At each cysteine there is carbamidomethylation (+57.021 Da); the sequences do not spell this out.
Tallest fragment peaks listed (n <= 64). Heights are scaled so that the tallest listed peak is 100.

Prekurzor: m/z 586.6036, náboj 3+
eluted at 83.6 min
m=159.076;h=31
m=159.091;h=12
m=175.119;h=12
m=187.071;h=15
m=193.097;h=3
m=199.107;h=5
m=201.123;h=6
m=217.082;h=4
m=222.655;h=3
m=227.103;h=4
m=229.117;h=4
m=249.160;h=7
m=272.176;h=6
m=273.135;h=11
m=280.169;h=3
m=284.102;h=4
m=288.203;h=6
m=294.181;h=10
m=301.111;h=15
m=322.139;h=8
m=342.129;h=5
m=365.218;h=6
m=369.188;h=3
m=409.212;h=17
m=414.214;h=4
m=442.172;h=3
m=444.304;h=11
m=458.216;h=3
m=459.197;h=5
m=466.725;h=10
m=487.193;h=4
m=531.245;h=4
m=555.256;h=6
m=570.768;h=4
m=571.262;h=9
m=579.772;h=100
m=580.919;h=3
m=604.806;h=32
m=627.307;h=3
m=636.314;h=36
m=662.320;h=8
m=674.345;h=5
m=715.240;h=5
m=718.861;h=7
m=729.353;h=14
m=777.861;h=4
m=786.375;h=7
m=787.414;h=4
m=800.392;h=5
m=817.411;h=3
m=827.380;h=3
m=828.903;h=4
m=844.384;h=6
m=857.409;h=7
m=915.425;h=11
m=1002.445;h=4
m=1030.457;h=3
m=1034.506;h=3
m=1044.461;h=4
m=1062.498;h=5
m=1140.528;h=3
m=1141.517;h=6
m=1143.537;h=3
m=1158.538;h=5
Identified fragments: y1 at 175.119, y2 at 288.203, y3 at 444.304, y3 2+ at 222.655, y4 2+ at 280.169, y6 at 817.411, y6 2+ at 409.212, y7 2+ at 466.725, y8 2+ at 531.245, y9 at 1158.538, y9 2+ at 579.772, y10 2+ at 636.314, y11 2+ at 729.353, y12 2+ at 786.375, b2 at 187.071, b3 at 301.111, b4 at 487.193, y6-NH3 at 800.392, y7-NH3 2+ at 458.216, y8-NH3 at 1044.461, y9-H2O at 1140.528, y9-NH3 at 1141.517, y9-H2O 2+ at 570.768, y9-NH3 2+ at 571.262, y10-H2O 2+ at 627.307, y12-NH3 2+ at 777.861, a2 at 159.076, a4 at 459.197, PE-CO internal at 199.107, PE internal at 227.103, PED internal at 342.129, NWL internal at 414.214, PEDEED internal at 715.240, imm W at 159.091
First choice: DANWLPEDEEDRLR
Estimated confidence: 90%
PTMs: none | Elemental formula: C74H112N22O28 | Error: -7.2 ppm | Intensity explained: 67% | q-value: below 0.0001 | Source protein: 3-oxoacyl-[acyl-carrier-protein] synthase 2 (fabF, Q5LR60) | Protein's organism: Ruegeria pomeroyi | Precursor neutral mass: 1756.789 Da | Stretches of unproven order: D1-A2

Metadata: Organisms in this study: Alteromonas macleodii and Ruegeria pomeroyi DSS-3. The protease used was trypsin. Mass spectrometer: Orbitrap Fusion.